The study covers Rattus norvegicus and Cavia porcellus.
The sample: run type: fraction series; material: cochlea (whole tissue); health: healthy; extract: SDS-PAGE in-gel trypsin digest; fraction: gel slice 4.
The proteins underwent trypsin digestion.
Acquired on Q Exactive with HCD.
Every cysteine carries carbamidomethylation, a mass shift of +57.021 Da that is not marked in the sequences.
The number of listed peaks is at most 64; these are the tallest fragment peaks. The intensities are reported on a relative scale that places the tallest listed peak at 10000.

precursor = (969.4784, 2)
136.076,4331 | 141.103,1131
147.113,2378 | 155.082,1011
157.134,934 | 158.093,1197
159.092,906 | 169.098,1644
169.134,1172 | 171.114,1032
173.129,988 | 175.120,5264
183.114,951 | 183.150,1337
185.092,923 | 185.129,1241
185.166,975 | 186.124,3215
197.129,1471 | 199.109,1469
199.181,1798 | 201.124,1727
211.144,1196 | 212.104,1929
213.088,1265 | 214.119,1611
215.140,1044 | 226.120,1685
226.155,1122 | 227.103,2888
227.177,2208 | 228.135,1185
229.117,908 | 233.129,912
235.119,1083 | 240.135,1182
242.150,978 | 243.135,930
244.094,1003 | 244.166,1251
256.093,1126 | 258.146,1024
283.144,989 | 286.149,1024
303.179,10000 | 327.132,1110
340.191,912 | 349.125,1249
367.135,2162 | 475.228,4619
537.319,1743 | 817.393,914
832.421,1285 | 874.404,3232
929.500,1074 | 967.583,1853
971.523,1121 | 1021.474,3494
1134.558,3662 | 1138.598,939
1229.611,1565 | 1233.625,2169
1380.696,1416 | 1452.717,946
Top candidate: NVDGTAFVIFGVQDGDQR - confident, 99%
Molecular formula: C84H128N24O29; Protein: Complement C3 (C3, P12387); Protein positions: 263-280; Species: Cavia porcellus; Measured neutral mass: 1936.942 Da; Order not shown by the fragments: N1-V2, D3-A6, G11-D14, G15-D16
Assigned peaks: y1+ at 175.12; y2+ at 303.18; y4+ at 475.23; y8+ at 874.40; y9+ at 1021.47; y10+ at 1134.56; y11+ at 1233.63; y12+ at 1380.70; b2+ at 214.12; y1-NH3+ at 158.09; y2-NH3+ at 286.15; a2+ at 186.12